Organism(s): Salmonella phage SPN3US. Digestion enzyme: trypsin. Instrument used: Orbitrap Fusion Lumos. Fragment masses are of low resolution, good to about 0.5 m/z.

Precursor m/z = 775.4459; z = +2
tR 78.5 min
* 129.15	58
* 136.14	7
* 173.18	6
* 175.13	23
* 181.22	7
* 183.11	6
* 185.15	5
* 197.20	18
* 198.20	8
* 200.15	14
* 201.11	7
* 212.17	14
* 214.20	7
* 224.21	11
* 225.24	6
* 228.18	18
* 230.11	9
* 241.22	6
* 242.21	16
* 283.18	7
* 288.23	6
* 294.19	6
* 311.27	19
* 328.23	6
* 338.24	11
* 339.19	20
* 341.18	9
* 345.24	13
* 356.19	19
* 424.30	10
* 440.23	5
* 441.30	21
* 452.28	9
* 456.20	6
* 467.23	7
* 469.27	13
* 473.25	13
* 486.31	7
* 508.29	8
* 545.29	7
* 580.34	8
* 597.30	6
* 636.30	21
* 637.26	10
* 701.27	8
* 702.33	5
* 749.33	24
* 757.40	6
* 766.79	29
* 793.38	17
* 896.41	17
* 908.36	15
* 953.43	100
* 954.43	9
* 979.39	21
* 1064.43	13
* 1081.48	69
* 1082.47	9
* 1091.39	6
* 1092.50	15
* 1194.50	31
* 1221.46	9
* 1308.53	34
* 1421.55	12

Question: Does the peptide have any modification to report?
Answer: No, there is none to report.

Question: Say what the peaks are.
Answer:
| m/z | ion |
|---|---|
| 953.43 | y(8) |
| 1081.48 | y(9) |
| 1308.53 | y(11) |
| 1194.50 | y(10) |
| 749.33 | y(6) |
| 175.13 | y(1) |
| 636.30 | y(5) |
| 441.30 | a(4) |
| 339.19 | b(3)-NH3 |
| 356.19 | b(3) |
| 896.41 | y(7) |
| 242.21 | b(2) |
| 345.24 | y(3) |
| 473.25 | y(4) |
| 469.27 | b(4) |
| 1064.43 | y(9)-NH3 |
| 224.21 | b(2)-H2O |
| 338.24 | b(3)-H2O |
| 1082.47 | y(9)+i |
| 954.43 | y(8)+i |
| 452.28 | b(4)-NH3 |
| 580.34 | b(5)-NH3 |
| 214.20 | a(2) |
| 136.14 | imm Y |
| 456.20 | y(4)-NH3 |
| 597.30 | b(5) |
| 288.23 | y(2) |

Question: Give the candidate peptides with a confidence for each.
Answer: KLNLQGFLYQGLR
Assignment confidence: 0.99